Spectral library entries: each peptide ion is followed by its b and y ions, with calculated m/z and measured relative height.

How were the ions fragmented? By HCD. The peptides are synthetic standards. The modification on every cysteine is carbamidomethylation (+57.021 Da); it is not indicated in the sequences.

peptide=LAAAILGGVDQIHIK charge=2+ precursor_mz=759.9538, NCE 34
147.113,6 = y1+
185.128,30 = b2+
256.166,62 = b3+
260.197,7 = y2+
327.203,82 = b4+
397.256,32 = y3+
440.287,31 = b5+
455.261,1 = y8++
483.772,1 = y9++
510.340,8 = y4+
540.314,5 = y10++
553.371,3 = b6+
596.856,1 = y11++
610.392,1 = b7+
632.375,1 = y12++
638.398,10 = y5+
753.425,11 = y6+
852.494,5 = y7+
909.515,23 = y8+
966.537,100 = y9+
1009.568,1 = b11+
1079.621,79 = y10+
1192.705,24 = y11+
1259.711,2 = b13+
1263.742,7 = y12+
1334.779,5 = y13+
1405.816,1 = y14+

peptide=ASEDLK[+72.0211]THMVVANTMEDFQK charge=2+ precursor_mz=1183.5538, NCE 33
147.113,58 = y1+
159.076,23 = b2+
275.171,37 = y2+
403.146,100 = b4+
422.240,83 = y3+
537.267,44 = y4+
797.350,27 = y6+
898.398,28 = y7+
954.453,30 = b8+
1083.478,48 = y9+
1085.493,81 = b9+
1283.630,34 = b11+
1354.667,36 = b12+

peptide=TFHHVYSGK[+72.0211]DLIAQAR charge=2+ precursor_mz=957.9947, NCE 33
175.119,27 = y1+
246.156,3 = y2+
386.182,52 = b3+
445.252,11 = y4+
523.241,30 = b4+
558.336,4 = y5+
622.310,15 = b5+
622.788,3 = b10++
671.420,30 = y6+
765.407,13 = y13++
785.373,4 = b6+
786.447,8 = y7+
833.937,15 = y14++
986.563,3 = y8+
1043.584,15 = y9+
1129.542,3 = b9+
1130.616,32 = y10+
1244.569,6 = b10+
1293.680,100 = y11+
1392.748,68 = y12+
1529.807,37 = y13+

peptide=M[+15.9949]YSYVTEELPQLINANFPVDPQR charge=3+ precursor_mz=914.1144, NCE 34
175.119,11 = y1+
303.178,1 = y2+
311.106,16 = b2+
356.193,5 = y6++
398.138,8 = b3+
400.230,100 = y3+
429.727,1 = y7++
515.257,8 = y4+
561.201,4 = b4+
614.326,2 = y5+
660.270,6 = b5+
711.378,45 = y6+
761.317,2 = b6+
804.928,1 = y14++
858.447,13 = y7+
861.470,1 = y15++
890.360,2 = b7+
972.490,18 = y8+
1019.403,9 = b8+
1043.527,12 = y9+
1090.571,1 = y19++
1132.487,10 = b9+
1157.570,30 = y10+
1229.539,1 = b10+
1270.654,11 = y11+
1357.598,2 = b11+
1383.738,5 = y12+
1470.682,1 = b12+
1511.797,1 = y13+
1608.849,5 = y14+

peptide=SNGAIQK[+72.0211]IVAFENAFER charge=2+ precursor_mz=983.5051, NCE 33
175.119,17 = y1+
202.082,7 = b2+
259.104,26 = b3+
304.162,3 = y2+
330.141,28 = b4+
443.225,9 = b5+
451.230,5 = y3+
522.267,5 = y4+
571.283,4 = b6+
598.309,1 = y10++
636.310,18 = y5+
765.353,16 = y6+
771.400,9 = b7+
884.484,3 = b8+
912.421,36 = y7+
983.458,76 = y8+
1082.526,100 = y9+
1195.611,75 = y10+
1395.727,48 = y11+
1523.785,46 = y12+
1636.869,11 = y13+
1707.906,1 = y14+
1764.928,1 = y15+

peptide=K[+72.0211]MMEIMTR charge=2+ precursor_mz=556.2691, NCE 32
175.119,15 = y1+
276.167,9 = y2+
332.164,25 = b2+
390.691,1 = y6++
407.207,16 = y3+
456.211,1 = y7++
463.204,12 = b3+
520.291,23 = y4+
592.247,3 = b4+
649.334,30 = y5+
705.331,2 = b5+
780.374,100 = y6+
911.415,35 = y7+

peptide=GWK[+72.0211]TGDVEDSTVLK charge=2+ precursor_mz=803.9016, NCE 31
147.113,54 = y1+
244.108,54 = b2+
260.197,20 = y2+
359.265,5 = y3+
396.211,6 = y7++
444.224,99 = b3+
445.745,1 = y8++
460.313,15 = y4+
473.219,5 = b8++
530.733,1 = b9++
545.272,24 = b4+
547.345,20 = y5+
582.293,2 = y11++
602.293,13 = b5+
662.372,10 = y6+
682.351,17 = y12++
791.415,27 = y7+
890.483,25 = y8+
1005.510,17 = y9+
1060.458,3 = b9+
1062.531,40 = y10+
1163.579,100 = y11+
1347.606,1 = b12+
1363.695,8 = y12+

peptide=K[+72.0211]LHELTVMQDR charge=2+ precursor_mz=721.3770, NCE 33
175.119,34 = y1+
290.146,5 = y2+
314.207,7 = b2+
418.204,3 = y3+
451.266,37 = b3+
549.245,15 = y4+
564.777,100 = y9++
580.309,24 = b4+
621.319,9 = y10++
648.313,15 = y5+
693.393,12 = b5+
749.361,51 = y6+
862.445,78 = y7+
893.509,3 = b7+
991.488,88 = y8+
1128.547,55 = y9+
1241.631,8 = y10+

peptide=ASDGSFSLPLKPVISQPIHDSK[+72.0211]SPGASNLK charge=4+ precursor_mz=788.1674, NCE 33
147.113,17 = y1+
159.076,30 = b2+
260.197,10 = y2+
274.103,5 = b3+
331.125,6 = b4+
343.695,4 = y7++
374.240,9 = y3+
418.157,4 = b5+
461.272,14 = y4+
565.225,3 = b6+
589.330,6 = y6+
656.828,38 = y12++
683.032,5 = y19+++
686.383,48 = y7+
725.730,8 = y20+++
761.897,36 = y14++
765.341,3 = b8+
773.415,27 = y8+
795.776,18 = y22+++
833.471,5 = y23+++
862.481,9 = y24+++
869.442,18 = y16++
911.504,15 = y25+++
925.984,15 = y17++
940.515,7 = y26+++
959.522,15 = y27+++
973.531,9 = y9+
975.518,9 = y18++
997.864,16 = y28+++
1024.045,100 = y19++
1026.875,7 = y29+++
1060.563,24 = y10+
1088.092,16 = y20++
1144.634,4 = y21++
1175.590,29 = y11+
1193.160,50 = y22++
1249.703,3 = y23++
1293.219,5 = y24++
1312.649,34 = y12+
1425.733,4 = y13+
1522.786,34 = y14+
1737.877,6 = y16+

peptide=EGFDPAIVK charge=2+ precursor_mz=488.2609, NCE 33
147.113,20 = y1+
187.071,7 = b2+
246.181,27 = y2+
264.181,15 = y5++
321.695,1 = y6++
359.265,11 = y3+
430.302,9 = y4+
527.355,100 = y5+
642.382,18 = y6+
789.451,5 = y7+
846.472,5 = y8+